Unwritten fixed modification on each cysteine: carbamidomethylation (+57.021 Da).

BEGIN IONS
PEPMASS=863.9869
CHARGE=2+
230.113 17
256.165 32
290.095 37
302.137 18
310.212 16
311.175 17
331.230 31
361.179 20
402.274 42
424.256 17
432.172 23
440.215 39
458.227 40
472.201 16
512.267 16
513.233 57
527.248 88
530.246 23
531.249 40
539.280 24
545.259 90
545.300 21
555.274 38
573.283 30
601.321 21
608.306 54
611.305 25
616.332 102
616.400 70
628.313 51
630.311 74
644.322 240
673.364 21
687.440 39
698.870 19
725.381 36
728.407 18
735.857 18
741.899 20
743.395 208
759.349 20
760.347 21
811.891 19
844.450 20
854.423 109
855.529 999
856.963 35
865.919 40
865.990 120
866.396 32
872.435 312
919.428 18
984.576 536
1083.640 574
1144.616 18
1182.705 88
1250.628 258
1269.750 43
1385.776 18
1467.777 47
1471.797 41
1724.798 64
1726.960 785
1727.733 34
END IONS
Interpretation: AAISDSVVEPAAK(hib)AALK (90%)
Mods: hydroxyisobutyrylation on K13
Intensity explained: 76%
Cleavages seen: 11 of 16
Stretches of unproven order: A1-I3, S4-D5, P10-A11, L16-K17
Assignments: 256.165 [b3+], 302.137 [int DSV], 331.230 [y3+], 402.274 [y4+], 440.215 [b5-H2O+], 458.227 [b5+], 527.248 [b6-H2O+], 545.259 [b6+], 616.332 [a7+], 616.400 [y5+], 644.322 [b7+], 687.440 [y6+], 698.870 [b14++], 725.381 [b8-H2O+], 743.395 [b8+], 854.423 [b9-H2O+], 855.529 [y8+], 872.435 [b9+], 984.576 [y9+], 1083.640 [y10+], 1182.705 [y11+], 1269.750 [y12+], 1467.777 [b15+], 1471.797 [y14+], 1726.960 [parent+]

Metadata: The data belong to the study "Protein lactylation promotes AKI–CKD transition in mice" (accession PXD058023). Species of origin: Mus musculus. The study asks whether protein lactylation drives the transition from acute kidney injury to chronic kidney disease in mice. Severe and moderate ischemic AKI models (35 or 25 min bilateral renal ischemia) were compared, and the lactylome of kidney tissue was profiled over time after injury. Recorded for this sample: material: kidney. The peptides come from proteins digested with trypsin. Spectrometer: timsTOF Pro. Note that fragments of known charge are reported as if singly charged.